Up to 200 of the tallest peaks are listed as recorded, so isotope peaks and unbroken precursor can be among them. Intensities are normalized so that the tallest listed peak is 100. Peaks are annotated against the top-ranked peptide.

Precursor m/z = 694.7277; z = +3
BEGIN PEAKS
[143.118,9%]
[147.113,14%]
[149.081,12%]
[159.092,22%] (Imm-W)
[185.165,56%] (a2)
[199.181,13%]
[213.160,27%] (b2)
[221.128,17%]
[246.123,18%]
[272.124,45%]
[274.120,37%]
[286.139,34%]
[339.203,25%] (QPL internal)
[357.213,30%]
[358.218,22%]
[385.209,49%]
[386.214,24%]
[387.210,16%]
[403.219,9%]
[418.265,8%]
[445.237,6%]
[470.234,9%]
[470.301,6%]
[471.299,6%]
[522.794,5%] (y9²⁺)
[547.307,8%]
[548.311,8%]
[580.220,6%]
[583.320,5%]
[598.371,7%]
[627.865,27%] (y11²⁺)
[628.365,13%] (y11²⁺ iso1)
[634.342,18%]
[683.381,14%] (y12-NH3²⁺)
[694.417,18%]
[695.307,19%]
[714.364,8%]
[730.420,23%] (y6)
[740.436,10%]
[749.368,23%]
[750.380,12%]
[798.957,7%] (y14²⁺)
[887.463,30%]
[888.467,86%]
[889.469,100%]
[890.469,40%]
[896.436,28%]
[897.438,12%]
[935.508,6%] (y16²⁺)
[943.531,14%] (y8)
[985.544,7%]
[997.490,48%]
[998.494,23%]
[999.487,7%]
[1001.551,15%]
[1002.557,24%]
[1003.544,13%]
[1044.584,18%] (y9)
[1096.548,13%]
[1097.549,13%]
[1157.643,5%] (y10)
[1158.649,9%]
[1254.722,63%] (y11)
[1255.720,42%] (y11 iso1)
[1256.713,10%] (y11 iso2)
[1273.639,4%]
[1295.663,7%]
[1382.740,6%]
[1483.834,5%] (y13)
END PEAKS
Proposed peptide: LVSWLTQPLTNVAEINKR
Match confidence: high, 90%
PTMs: none; Elemental formula: C94H156N26O27; Theoretical neutral mass: 2081.1633 Da; Precursor mass error: -1.0 ppm; Explained intensity: 27%; Bonds covered: 8 of 17; Protein: DNA mismatch repair protein MSH2, putative (PF3D7_1427500, Q8ILI9); Location: 208-225; Protein's organism: Plasmodium falciparum; Measured neutral mass: 2081.161 Da; Residues whose order the peaks leave open: L1-V2, S3-W4, T6-Q7, N11-V12, A13-R18

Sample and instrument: The analysed material came from Plasmodium falciparum 3D7. Recorded for this sample: strain: 3D7. The protease here was trypsin. MS/MS on Q Exactive HF-X, fragmentation by HCD.